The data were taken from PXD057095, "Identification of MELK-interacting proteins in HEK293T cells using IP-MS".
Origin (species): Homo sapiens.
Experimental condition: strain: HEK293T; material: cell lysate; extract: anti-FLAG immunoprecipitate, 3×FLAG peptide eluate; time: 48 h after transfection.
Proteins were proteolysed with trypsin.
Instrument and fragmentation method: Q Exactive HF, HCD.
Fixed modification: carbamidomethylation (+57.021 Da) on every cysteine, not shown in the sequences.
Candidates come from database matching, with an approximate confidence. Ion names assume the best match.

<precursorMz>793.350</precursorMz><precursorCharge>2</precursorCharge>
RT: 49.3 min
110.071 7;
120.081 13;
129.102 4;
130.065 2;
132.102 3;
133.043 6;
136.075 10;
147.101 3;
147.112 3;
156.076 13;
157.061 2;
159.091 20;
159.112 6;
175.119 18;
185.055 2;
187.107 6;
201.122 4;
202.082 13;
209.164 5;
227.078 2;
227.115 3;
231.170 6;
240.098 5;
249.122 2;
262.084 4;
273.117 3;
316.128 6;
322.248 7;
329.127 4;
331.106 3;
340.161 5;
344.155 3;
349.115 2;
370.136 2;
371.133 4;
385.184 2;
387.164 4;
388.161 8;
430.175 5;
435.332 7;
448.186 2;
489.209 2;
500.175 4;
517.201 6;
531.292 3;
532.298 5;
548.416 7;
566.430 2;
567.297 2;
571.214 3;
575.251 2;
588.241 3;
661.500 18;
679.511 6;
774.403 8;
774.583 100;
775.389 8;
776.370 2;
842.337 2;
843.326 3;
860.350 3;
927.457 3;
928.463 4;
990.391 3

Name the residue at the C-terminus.
L/I = leucine or isoleucine.

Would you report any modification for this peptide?
No, none to report.

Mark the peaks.
132.102 is y1+ +L | 231.170 is y2+ +V | 202.082 is b2+ +SN | 388.161 is b3+ +W | 517.201 is b4+ +E | 588.241 is b5+ +A | 860.350 is b8+ +GNT | 185.055 is b2-NH3+ | 371.133 is b3-NH3+ | 500.175 is b4-NH3+ | 571.214 is b5-NH3+ | 842.337 is b8-H2O+ | 843.326 is b8-NH3+ | 990.391 is b9-NH3+ | 489.209 is a4+ | 273.117 is int(GNT) | 331.106 is int(TCS-H2O) | 344.155 is int(AGNT) | 349.115 is int(TCS) | 387.164 is int(WEA) | 448.186 is int(TCSV) | 120.081 is immonium F | 133.043 is immonium C(cam) | 159.091 is immonium W

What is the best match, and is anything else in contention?
1. SNWEAGNTFTCSVL, confident

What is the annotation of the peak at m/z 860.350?
At m/z 860.350: b8+, corresponding to the first 8 residues (SNWEAGNT), charge 1+.

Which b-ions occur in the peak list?
b2, b3, b4, b5 and b8.